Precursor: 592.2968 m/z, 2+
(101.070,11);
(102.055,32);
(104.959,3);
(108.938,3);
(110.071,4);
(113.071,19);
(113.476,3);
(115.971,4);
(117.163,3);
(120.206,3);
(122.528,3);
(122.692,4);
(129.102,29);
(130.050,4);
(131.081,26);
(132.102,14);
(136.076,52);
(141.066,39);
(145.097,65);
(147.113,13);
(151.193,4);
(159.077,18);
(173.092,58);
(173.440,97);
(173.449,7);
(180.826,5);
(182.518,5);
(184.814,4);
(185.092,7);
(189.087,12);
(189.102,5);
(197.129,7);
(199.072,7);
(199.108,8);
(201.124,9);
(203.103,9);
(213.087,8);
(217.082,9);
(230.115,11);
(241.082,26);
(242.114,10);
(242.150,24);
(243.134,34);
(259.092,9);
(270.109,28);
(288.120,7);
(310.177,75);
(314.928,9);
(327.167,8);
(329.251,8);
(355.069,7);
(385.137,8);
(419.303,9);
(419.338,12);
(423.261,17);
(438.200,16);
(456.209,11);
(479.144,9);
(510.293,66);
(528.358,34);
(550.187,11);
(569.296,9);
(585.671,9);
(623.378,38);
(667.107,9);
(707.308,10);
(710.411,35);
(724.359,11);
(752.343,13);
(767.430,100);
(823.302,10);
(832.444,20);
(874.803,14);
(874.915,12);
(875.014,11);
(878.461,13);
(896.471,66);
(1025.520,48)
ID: GTEEGSISIYK
Probability: 99%
Competing matches: none in contention
Calculated monoisotopic mass: 1182.5768 Da; Matched intensity: 50%; Protein: Rho guanine nucleotide exchange factor 10 (ARHGEF10, O15013); Residues: 994-1004; Organism: Homo sapiens; Residues the ladder does not order: G1-T2
Fragment matches:
m/z 102.055: immonium E
m/z 129.102: y1-H2O
m/z 131.081: a2
m/z 136.076: immonium Y
m/z 141.066: b2-H2O
m/z 147.113: y1
m/z 159.077: b2
m/z 201.124: internal SI
m/z 241.082: internal EE-H2O
m/z 259.092: internal EE
m/z 270.109: b3-H2O
m/z 288.120: b3
m/z 310.177: y2
m/z 423.261: y3
m/z 510.293: y4
m/z 623.378: y5
m/z 710.411: y6
m/z 767.430: y7
m/z 878.461: y8-H2O
m/z 896.471: y8
m/z 1025.520: y9

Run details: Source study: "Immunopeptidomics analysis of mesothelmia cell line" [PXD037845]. Taxon: Homo sapiens. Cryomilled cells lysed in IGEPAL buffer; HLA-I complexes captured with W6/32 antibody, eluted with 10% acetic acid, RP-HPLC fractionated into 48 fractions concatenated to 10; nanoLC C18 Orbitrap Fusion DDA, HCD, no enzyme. Sample preparation did not include digestion with a protease. Analysis was carried out on Orbitrap Fusion.